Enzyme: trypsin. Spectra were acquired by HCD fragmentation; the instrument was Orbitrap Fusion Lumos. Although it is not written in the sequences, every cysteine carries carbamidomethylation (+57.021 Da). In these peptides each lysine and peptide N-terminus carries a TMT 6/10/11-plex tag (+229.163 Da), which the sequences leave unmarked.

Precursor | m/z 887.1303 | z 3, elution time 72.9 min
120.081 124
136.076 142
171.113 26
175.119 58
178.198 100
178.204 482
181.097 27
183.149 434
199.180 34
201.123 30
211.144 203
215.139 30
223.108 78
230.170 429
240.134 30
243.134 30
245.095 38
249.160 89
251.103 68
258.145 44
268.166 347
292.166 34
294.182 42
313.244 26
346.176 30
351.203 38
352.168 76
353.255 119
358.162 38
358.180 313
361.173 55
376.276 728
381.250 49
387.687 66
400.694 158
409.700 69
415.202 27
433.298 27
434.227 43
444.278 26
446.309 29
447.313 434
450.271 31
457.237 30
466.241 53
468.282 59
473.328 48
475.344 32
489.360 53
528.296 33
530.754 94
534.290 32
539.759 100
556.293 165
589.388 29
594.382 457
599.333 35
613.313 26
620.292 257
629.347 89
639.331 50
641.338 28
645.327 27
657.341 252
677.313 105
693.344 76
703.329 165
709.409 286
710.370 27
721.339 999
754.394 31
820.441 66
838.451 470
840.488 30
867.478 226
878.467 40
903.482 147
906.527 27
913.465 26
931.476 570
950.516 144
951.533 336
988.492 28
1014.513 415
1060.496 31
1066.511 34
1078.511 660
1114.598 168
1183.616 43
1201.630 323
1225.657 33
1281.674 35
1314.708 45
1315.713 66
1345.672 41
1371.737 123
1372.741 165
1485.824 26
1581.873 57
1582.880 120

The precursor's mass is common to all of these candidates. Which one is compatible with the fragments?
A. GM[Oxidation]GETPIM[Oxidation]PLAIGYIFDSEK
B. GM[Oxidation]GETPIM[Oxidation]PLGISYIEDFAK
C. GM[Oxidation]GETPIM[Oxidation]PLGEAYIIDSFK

B - GM[Oxidation]GETPIM[Oxidation]PLGISYIEDFAK.

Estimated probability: 0.99
Ions assigned: 376.28 -> y_1+ | 447.31 -> y_2+ | 594.38 -> y_3+ | 709.41 -> y_4+ | 838.45 -> y_5+ | 951.53 -> y_6+ | 1114.60 -> y_7+ | 1201.63 -> y_8+ | 1314.71 -> y_9+ | 1371.74 -> y_10+ | 1581.87 -> y_12+ | 434.23 -> b_2+ | 620.29 -> b_4+ | 721.34 -> b_5+ | 931.48 -> b_7+ | 1078.51 -> b_8+ | 1345.67 -> b_11+ | 820.44 -> y_5-H2O+ | 1183.62 -> y_8-H2O+ | 556.29 -> b_4-CH4SO+ | 657.34 -> b_5-CH4SO+ | 703.33 -> b_5-H2O+ | 754.39 -> b_6-CH4SO+ | 867.48 -> b_7-CH4SO+ | 913.47 -> b_7-H2O+ | 1014.51 -> b_8-CH4SO+ | 1060.50 -> b_8-H2O+ | 1281.67 -> b_11-CH4SO+ | 693.34 -> a_5+ | 903.48 -> a_7+ | 171.11 -> int(LG) | 183.15 -> int(PI-CO) | 201.12 -> int(IS) | 211.14 -> int(PI) | 215.14 -> int(IE-CO) | 223.11 -> int(SY-CO) | 240.13 -> int(GIS-H2O) | 243.13 -> int(IE) | 245.10 -> int(M[Oxidation]P) | 251.10 -> int(SY) | 258.15 -> int(GIS) | 268.17 -> int(PLG) | 358.16 -> int(IED) | 358.18 -> int(PIM[Oxidation]) | 381.25 -> int(PLGI) | 415.20 -> int(M[Oxidation]PLG) | 468.28 -> int(PLGIS) | 120.08 -> imm. F | 136.08 -> imm. Y | 230.17 -> intact tag | 1315.71 -> y_9+ M+1 | 1372.74 -> y_10+ M+1